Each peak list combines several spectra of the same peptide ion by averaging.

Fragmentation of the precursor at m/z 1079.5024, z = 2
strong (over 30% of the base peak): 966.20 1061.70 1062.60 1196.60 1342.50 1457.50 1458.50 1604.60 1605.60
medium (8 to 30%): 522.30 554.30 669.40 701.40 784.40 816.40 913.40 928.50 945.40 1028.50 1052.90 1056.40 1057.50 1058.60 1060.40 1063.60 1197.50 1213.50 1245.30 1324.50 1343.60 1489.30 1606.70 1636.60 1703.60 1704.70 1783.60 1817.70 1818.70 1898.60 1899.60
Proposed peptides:
#1 VQLNVFDEQGDEDFFDLK	confident, 99%
Modified residues: none; Molecular formula: C97H140N22O34; Theoretical neutral mass: 2156.9902 Da; Matched intensity: 72%; Cleavages seen: 13 of 17; Protein's organism: Rattus norvegicus
Fragment annotation:
y13 1604.60
y13 M+1 1605.60
y12 1457.50
y16^2+ 966.20
y12 M+1 1458.50
y11 1342.50
b9-NH3 1056.40
y7 913.40
y5 669.40
y11 M+1 1343.60
y10 1213.50
y15 1817.70
y6 784.40
y11-H2O 1324.50
y15 M+1 1818.70
y8 1028.50
b9-NH3 M+1 1057.50
b5 554.30
y4 522.30
b7 816.40
b8-NH3 928.50
b8 945.40
y14 1703.60
y14 M+1 1704.70
b14 1636.60
b15 1783.60
b6 701.40

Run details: The analysed material came from Rattus norvegicus. MS2 fragmentation method: CID. Expect fragment mass errors of up to 0.5 m/z.